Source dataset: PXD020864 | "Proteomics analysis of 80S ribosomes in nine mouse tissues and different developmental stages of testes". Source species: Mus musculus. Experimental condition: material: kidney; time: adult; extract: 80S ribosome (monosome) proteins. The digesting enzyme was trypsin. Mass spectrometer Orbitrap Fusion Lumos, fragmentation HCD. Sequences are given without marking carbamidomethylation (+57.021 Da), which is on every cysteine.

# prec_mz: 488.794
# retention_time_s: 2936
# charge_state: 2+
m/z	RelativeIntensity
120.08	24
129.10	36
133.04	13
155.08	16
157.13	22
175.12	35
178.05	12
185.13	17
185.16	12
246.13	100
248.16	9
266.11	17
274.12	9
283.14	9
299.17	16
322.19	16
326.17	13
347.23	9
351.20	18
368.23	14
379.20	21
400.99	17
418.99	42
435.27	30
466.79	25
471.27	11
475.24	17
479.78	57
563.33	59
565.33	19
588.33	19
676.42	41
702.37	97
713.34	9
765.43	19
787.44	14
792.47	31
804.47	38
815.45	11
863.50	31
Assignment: IANLAFVTK
Reliability: high
Alternative assignments: none close
Modified residues: none
Chemical formula: C46H77N11O12
Calculated mass: 975.5753 Da
Share of listed intensity explained: 21%
Bond coverage: 6 of 8
Protein: Putative helicase MOV-10 (Mov10, P23249)
Organism: Mus musculus
Precursor neutral mass: 975.573 Da
Stretches of unproven order: A5-F6, T8-K9
Matched peaks: imm F = 120.08; y1-H2O = 129.10; a2 = 157.13; b2 = 185.13; y2 = 248.16; b3 = 299.17; y3 = 347.23; y5 = 565.33; y7 = 792.47; y8 = 863.50